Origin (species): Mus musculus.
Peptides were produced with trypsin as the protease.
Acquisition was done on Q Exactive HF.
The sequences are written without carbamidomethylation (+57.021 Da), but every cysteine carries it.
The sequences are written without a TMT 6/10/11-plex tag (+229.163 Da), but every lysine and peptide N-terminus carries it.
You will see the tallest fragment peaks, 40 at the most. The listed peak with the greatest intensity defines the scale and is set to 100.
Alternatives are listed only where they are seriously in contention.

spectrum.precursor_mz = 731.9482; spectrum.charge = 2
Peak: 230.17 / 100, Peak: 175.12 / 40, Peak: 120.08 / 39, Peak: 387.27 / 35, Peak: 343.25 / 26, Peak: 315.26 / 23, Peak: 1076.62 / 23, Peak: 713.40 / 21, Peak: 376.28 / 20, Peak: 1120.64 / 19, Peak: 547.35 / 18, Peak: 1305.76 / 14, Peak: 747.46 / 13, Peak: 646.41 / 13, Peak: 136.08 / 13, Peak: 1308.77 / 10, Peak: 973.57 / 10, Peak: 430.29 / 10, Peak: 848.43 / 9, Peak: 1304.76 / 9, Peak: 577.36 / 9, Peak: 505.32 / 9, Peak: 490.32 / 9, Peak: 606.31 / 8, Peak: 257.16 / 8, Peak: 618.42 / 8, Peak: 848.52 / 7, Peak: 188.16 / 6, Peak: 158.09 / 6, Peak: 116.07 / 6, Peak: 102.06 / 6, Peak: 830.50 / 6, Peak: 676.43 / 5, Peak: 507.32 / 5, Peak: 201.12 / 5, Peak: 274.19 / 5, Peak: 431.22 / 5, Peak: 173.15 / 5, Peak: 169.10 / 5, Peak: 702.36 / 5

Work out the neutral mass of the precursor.
Subtract 1.00728 from the m/z and multiply the result by 2: 1461.882 Da.

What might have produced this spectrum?
IFGVTTLDIVR (0.99)

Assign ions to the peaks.
y1 = 175.12, y2 = 274.19, y3 = 387.27, y9 = 973.57, y10 = 1120.64, b1 = 343.25, b2 = 490.32, b3 = 547.35, b4 = 646.41, b5 = 747.46, b6 = 848.52, b8 = 1076.62, y1-NH3 = 158.09, y2-NH3 = 257.16, b6-H2O = 830.50, a1 = 315.26, a4 = 618.42, internal VT = 201.12, internal TTLD = 431.22, imm F = 120.08, tag ion = 230.17

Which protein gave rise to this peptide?
Malate dehydrogenase, mitochondrial (Mdh2, P08249), residues 166 to 176.

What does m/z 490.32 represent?
The peak at m/z 490.32 comes from b2, that is, the first 2 residues (IF), charge 1+.

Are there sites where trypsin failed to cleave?
Zero missed sites.

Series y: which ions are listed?
y1, y2, y3, y9 and y10.